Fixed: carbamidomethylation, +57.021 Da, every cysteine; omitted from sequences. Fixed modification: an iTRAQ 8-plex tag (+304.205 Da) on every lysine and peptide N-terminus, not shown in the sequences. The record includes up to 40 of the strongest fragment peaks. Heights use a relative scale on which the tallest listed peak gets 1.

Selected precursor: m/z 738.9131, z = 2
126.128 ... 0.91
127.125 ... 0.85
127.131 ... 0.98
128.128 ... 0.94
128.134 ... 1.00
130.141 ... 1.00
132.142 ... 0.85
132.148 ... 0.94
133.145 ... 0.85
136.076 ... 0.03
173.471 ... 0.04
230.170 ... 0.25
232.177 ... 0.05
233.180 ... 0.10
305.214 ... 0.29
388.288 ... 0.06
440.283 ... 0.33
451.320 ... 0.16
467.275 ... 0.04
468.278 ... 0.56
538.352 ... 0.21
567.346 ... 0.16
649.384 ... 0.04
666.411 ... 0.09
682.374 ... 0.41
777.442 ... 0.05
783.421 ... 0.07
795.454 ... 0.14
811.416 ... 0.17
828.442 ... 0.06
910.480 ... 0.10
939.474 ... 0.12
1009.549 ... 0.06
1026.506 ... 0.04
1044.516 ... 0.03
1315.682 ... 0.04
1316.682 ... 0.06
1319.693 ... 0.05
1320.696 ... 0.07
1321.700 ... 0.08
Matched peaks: 451.320 [y1 +K]; 538.352 [y2 +S]; 666.411 [y3 +Q]; 795.454 [y4 +E]; 910.480 [y5 +D]; 1009.549 [y6 +V]; 468.278 [b1 +Y]; 567.346 [b2 +V]; 682.374 [b3 +D]; 811.416 [b4 +E]; 939.474 [b5 +Q]; 1026.506 [b6 +S]; 649.384 [y3-NH3]; 777.442 [y4-H2O]; 440.283 [a1]; 783.421 [a4]; 136.076 [immonium Y]; 305.214 [intact tag]
What it could be:
1. YVDEQSK, 0.99
Calculated monoisotopic mass: 1475.8081 Da
Cleavages seen: 6 of 6
Species: Saccharomyces cerevisiae

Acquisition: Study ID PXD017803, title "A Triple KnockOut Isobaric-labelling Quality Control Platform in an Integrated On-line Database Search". The sample was prepared from Saccharomyces cerevisiae. Protein digestion was performed with trypsin. Precursors were fragmented using HCD.